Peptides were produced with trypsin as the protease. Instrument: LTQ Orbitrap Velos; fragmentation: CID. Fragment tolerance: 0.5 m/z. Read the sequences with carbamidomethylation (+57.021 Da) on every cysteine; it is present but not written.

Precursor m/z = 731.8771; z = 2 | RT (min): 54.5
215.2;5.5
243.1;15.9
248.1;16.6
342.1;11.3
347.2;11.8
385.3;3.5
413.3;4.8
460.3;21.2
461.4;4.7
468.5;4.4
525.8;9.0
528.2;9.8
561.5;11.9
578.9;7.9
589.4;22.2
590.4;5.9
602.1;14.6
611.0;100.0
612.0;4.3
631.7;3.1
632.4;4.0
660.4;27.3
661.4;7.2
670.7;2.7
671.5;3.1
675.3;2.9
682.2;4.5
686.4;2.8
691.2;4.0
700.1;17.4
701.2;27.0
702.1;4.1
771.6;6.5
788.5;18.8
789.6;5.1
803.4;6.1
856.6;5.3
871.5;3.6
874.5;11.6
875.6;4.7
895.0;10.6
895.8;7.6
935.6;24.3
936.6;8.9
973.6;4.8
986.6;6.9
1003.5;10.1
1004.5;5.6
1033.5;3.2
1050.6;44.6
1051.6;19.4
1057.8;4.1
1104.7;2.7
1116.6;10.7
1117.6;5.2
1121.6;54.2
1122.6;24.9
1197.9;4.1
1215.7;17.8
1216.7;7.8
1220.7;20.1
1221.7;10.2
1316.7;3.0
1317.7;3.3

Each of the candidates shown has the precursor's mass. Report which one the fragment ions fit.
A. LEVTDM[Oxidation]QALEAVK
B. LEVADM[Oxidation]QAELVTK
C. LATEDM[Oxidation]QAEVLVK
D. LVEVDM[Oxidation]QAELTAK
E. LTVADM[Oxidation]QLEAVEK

B, LEVADM[Oxidation]QAELVTK.

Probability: 0.99
Fragment assignments: a2 = 215.2, b2 = 243.1, y2 = 248.1, b3 = 342.1, y3 = 347.2, a4 = 385.3, b4 = 413.3, y4 = 460.3, y4 13C = 461.4, y8(2+) = 468.5, y9(2+) = 525.8, b5 = 528.2, y10(2+) = 561.5, y5 = 589.4, y5 13C = 590.4, y11(2+) = 611.0, y6 = 660.4, y6 13C = 661.4, b6 = 675.3, y7 = 788.5, y7 13C = 789.6, b7 = 803.4, b8 = 874.5, b8 13C = 875.6, y8 = 935.6, y8 13C = 936.6, b9-NH3 = 986.6, b9 = 1003.5, b9 13C = 1004.5, y9-NH3 = 1033.5, y9 = 1050.6, y9 13C = 1051.6, b10 = 1116.6, b10 13C = 1117.6, y10 = 1121.6, y10 13C = 1122.6, b11 = 1215.7, b11 13C = 1216.7, y11 = 1220.7, y11 13C = 1221.7, b12 = 1316.7